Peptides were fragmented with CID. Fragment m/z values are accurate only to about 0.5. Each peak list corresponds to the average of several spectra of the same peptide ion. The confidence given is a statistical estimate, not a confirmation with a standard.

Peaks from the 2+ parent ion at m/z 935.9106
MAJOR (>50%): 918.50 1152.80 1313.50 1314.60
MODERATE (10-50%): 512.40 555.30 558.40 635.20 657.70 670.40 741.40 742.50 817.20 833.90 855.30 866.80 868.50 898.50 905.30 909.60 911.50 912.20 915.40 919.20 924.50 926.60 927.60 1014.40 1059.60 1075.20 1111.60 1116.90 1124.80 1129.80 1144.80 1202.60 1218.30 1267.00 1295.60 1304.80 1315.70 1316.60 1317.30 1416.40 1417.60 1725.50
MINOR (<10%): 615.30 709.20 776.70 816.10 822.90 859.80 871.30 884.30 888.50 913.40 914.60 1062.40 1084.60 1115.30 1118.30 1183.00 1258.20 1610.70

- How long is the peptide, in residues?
  17 residues long.

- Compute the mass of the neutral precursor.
  The neutral mass is 1869.807 Da, from (m/z − 1.00728) × 2.

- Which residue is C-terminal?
  K, lysine.

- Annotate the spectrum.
  555.30: y4
670.40: y5
741.40: y6
911.50: y8
1014.40: y9
1115.30: y10
1313.50: y12
1416.40: y13
833.90: y15++
1610.70: b15
558.40: b5 or y10++
742.50: y6 isotope
1314.60: y12 isotope
1417.60: y13 isotope

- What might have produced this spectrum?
  FGSYCPTTCGIADFFNK 99%

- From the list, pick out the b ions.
  b15.